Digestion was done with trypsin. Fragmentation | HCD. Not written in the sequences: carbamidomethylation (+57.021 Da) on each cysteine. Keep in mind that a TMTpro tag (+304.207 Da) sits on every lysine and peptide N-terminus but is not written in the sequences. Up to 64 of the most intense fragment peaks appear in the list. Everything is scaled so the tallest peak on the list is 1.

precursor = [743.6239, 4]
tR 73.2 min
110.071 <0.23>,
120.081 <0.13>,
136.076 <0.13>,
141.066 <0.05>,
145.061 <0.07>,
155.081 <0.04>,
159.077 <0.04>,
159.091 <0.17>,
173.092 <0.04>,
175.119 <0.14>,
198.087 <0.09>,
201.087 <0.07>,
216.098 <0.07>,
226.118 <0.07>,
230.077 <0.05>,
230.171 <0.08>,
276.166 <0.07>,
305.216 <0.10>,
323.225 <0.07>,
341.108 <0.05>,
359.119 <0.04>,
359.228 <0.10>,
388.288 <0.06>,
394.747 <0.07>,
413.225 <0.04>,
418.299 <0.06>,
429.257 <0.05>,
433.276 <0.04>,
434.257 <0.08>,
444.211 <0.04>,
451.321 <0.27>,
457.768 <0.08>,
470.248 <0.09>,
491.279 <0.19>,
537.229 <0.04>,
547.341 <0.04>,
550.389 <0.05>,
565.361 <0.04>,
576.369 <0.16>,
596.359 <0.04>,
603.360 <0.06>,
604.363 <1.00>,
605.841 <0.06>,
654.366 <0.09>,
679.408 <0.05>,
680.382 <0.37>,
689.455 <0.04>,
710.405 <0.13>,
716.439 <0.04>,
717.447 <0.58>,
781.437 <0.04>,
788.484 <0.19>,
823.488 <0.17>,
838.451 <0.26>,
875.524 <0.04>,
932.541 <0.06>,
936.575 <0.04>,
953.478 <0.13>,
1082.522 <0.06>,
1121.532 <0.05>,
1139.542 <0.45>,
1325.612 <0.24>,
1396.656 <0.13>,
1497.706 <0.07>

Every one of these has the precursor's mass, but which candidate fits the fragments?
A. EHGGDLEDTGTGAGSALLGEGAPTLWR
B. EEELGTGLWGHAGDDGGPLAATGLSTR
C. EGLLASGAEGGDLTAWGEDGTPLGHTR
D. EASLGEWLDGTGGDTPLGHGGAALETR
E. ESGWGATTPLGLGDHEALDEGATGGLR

C, peptide EGLLASGAEGGDLTAWGEDGTPLGHTR.

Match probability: 0.99
Interpreted peaks:
175.119	y1
276.166	y2
413.225	y3
470.248	y4
680.382	y6
781.437	y7
838.451	y8
953.478	y9
1082.522	y10
1139.542	y11
1325.612	y12
1396.656	y13
1497.706	y14
434.257	b1
491.279	b2
604.363	b3
717.447	b4
788.484	b5
875.524	b6
932.541	b7
1121.532	y11-H2O
576.369	a3
689.455	a4
141.066	int(AS-H2O)
145.061	int(SG)
155.081	int(TA-H2O)
159.077	int(AS)
173.092	int(TA)
198.087	int(ASG-H2O)
201.087	int(AE)
216.098	int(ASG)
230.077	int(GGD)
359.119	int(EGGD)
110.071	H immonium
159.091	W immonium
305.216	cleaved tag